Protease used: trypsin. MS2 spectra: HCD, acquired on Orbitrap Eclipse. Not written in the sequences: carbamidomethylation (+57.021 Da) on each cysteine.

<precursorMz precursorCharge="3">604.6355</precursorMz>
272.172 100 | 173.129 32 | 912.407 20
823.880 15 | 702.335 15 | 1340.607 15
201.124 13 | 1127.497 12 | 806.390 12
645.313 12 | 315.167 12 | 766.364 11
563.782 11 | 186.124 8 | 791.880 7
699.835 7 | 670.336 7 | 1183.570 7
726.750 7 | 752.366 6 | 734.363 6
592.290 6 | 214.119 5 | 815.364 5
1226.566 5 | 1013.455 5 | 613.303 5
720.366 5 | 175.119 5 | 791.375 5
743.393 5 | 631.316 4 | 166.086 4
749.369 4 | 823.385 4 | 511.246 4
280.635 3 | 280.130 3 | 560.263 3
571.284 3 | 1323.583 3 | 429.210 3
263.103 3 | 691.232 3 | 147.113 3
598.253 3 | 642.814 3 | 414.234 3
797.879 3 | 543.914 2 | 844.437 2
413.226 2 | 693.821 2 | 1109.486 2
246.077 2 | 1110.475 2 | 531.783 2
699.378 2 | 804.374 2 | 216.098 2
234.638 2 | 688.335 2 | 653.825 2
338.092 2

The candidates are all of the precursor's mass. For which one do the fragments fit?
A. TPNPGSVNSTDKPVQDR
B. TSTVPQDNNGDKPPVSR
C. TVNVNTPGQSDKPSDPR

Best fit: C
Totals of matched b and y ions: 1 for A, 1 for B and 13 for C.

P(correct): 0.98
Assignments: {"y2": 272.172, "a2": 173.129, "b2": 201.124, "y15^2": 806.390, "b3": 315.167, "int VN-CO": 186.124, "y13^2": 699.835, "y11": 1183.570, "y11^2": 592.290, "int VN": 214.119, "y1": 175.119, "y14^2": 749.369, "y5": 571.284, "int NVNT": 429.210, "y12^2": 642.814, "b4": 414.234, "y15-NH3^2": 797.879, "y6": 699.378, "int NT": 216.098}